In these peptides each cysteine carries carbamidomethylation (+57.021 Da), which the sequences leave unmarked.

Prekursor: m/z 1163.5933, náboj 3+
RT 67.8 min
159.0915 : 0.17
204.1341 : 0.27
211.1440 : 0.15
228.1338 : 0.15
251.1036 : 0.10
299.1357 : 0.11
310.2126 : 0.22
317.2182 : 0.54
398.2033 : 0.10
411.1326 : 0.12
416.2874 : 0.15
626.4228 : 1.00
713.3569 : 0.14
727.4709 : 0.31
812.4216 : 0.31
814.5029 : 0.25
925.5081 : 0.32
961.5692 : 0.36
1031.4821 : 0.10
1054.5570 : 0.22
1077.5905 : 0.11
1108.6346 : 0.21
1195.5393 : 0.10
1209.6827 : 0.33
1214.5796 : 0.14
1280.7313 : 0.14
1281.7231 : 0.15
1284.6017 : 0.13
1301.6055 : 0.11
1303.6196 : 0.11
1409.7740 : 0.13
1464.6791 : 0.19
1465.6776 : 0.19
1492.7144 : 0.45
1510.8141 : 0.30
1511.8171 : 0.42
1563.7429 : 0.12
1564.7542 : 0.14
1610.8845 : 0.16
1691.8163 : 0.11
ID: GLNGEKNVIECSYVQSTVTEATFFSTPLVLGK, very high, 99%
Error: +1.0 ppm; Matched intensity: 84%; Bond coverage: 21 of 31; Measured neutral mass: 3487.758 Da; Order not shown by the fragments: G1-N7, S16-V18, P27-L28, G31-K32
Fragment assignments:
204.1341,y2
211.1440,int PL
228.1338,int LN
251.1036,int SY
310.2126,int PLV
317.2182,y3
398.2033,b8-NH3²⁺
411.1326,int CSY
416.2874,y4
626.4228,y6
713.3569,b7
727.4709,y7
812.4216,b8
814.5029,y8
925.5081,b9
961.5692,y9
1054.5570,b10
1108.6346,y10
1209.6827,y11
1214.5796,b11
1280.7313,y12
1284.6017,b12-NH3
1301.6055,b12
1409.7740,y13
1464.6791,b13
1465.6776,b13+i
1510.8141,y14
1511.8171,y14+i
1563.7429,b14
1564.7542,b14+i
1691.8163,b15

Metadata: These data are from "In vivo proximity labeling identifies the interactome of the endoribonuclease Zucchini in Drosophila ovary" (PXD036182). The material is from Drosophila melanogaster. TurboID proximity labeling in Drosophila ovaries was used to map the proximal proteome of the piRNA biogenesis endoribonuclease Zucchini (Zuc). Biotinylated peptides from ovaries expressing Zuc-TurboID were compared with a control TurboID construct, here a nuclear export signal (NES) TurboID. Conditions of this sample: material: ovary; genotype: transgenic Zucchini-TurboID; treatment: bait: Zucchini-TurboID; extract: streptavidin-enriched biotinylated peptides. Peptides were produced with trypsin as the protease. These are HCD spectra acquired on Orbitrap Eclipse.